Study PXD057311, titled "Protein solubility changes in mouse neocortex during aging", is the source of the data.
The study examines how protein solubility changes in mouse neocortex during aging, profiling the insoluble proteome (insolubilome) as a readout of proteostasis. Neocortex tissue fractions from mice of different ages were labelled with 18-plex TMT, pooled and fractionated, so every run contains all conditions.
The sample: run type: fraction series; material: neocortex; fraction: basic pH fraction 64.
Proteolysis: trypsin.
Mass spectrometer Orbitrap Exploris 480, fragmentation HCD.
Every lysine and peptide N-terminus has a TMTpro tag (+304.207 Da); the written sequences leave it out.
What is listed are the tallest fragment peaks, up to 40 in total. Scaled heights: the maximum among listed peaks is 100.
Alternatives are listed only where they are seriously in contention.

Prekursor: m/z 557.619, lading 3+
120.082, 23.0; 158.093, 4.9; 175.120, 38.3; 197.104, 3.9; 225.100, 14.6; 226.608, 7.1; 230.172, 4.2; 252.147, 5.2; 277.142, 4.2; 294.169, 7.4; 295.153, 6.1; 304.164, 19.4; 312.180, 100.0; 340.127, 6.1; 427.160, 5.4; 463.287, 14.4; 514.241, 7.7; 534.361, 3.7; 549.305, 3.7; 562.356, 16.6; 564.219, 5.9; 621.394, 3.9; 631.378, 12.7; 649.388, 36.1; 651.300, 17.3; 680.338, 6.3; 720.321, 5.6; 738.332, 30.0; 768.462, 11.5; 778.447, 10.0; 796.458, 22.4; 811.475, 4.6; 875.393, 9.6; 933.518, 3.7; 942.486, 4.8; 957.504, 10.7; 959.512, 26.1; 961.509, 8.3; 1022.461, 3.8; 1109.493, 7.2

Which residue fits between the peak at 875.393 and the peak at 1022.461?
Spacing 147.068 -> phenylalanine (F), residue mass 147.068.

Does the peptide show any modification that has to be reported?
No reportable modification.

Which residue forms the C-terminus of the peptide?
Arginine, i.e. R.

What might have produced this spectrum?
1) GTVSFHSHSDHR (confidence 99%)

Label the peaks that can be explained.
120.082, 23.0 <imm F>; 158.093, 4.9 <y1-17>; 175.120, 38.3 <y1>; 197.104, 3.9 <internal HS-28>; 225.100, 14.6 <internal HS>; 226.608, 7.1 <none>; 230.172, 4.2 <none>; 252.147, 5.2 <none>; 277.142, 4.2 <none>; 294.169, 7.4 <y2-18>; 295.153, 6.1 <y2-17>; 304.164, 19.4 <none>; 312.180, 100.0 <y2>; 340.127, 6.1 <internal HSD>; 427.160, 5.4 <internal SHSD>; 463.287, 14.4 <b2>; 514.241, 7.7 <y4>; 534.361, 3.7 <a3>; 549.305, 3.7 <none>; 562.356, 16.6 <b3>; 564.219, 5.9 <none>; 621.394, 3.9 <a4>; 631.378, 12.7 <b4-18>; 649.388, 36.1 <b4>; 651.300, 17.3 <y5>; 680.338, 6.3 <b10(2+)>; 720.321, 5.6 <y6-18>; 738.332, 30.0 <y6>; 768.462, 11.5 <a5>; 778.447, 10.0 <b5-18>; 796.458, 22.4 <b5>; 811.475, 4.6 <none>; 875.393, 9.6 <y7>; 933.518, 3.7 <b6>; 942.486, 4.8 <none>; 957.504, 10.7 <none>; 959.512, 26.1 <none>; 961.509, 8.3 <none>; 1022.461, 3.8 <y8>; 1109.493, 7.2 <y9>

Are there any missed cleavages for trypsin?
Count: 0.

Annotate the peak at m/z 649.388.
That's b4 at m/z 649.388, in other words the first 4 residues (GTVS), charge 1+.

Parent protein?
Cold shock domain-containing protein E1 (Csde1, Q91W50), residues 416 to 427.